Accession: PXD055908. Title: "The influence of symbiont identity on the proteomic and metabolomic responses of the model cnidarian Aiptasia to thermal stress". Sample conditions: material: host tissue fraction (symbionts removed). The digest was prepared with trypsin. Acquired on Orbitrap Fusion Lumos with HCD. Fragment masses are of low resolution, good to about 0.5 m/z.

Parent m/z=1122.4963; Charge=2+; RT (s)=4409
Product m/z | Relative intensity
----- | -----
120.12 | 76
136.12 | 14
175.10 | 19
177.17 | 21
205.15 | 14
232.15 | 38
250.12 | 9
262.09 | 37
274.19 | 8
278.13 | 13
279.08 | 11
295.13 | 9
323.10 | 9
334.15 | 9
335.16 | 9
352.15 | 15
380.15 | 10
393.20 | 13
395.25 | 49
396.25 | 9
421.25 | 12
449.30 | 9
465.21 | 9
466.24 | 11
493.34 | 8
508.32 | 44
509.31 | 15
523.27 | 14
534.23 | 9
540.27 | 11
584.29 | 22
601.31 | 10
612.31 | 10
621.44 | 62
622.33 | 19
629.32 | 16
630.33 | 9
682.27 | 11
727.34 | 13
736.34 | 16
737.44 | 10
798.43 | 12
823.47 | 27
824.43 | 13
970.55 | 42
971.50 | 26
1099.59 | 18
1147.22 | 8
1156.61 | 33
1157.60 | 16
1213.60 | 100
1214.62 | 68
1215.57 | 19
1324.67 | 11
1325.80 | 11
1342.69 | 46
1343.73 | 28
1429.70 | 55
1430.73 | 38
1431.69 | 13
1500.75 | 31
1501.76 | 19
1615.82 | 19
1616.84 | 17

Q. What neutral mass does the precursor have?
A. 2242.978 Da = 2 × (m/z − 1.00728).

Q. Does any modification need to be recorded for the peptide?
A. No, none to report.

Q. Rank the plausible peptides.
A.
1. GFFNYDASEGGEFSDILYGR (prob. 99%)

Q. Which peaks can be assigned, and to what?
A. 120.12 immonium F | 136.12 immonium Y | 175.10 y1 | 177.17 a2 | 205.15 b2 | 232.15 y2 | 334.15 b3-H2O | 352.15 b3 | 395.25 y3 | 396.25 y3 M+1 | 449.30 b4-NH3 | 466.24 b4 | 508.32 y4 | 509.31 y4 M+1 | 601.31 a5 | 612.31 b5-NH3 | 621.44 y5 | 622.33 y5 M+1 | 629.32 b5 | 630.33 b5 M+1 | 727.34 b6-NH3 | 736.34 y6 | 737.44 y6 M+1 | 798.43 b7-NH3 | 823.47 y7 | 824.43 y7 M+1 | 970.55 y8 | 971.50 y8 M+1 | 1099.59 y9 | 1156.61 y10 | 1157.60 y10 M+1 | 1213.60 y11 | 1214.62 y11 M+1 | 1324.67 y12-H2O | 1325.80 y12-H2O M+1 | 1342.69 y12 | 1343.73 y12 M+1 | 1429.70 y13 | 1430.73 y13 M+1 | 1500.75 y14 | 1501.76 y14 M+1 | 1615.82 y15 | 1616.84 y15 M+1

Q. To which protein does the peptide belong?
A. G domain-containing protein (A0A913Y1T7), residues 192 to 211.

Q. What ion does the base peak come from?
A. m/z: 1213.60 | Ion: y11 | Description: the last 11 residues (GGEFSDILYGR), charge 1+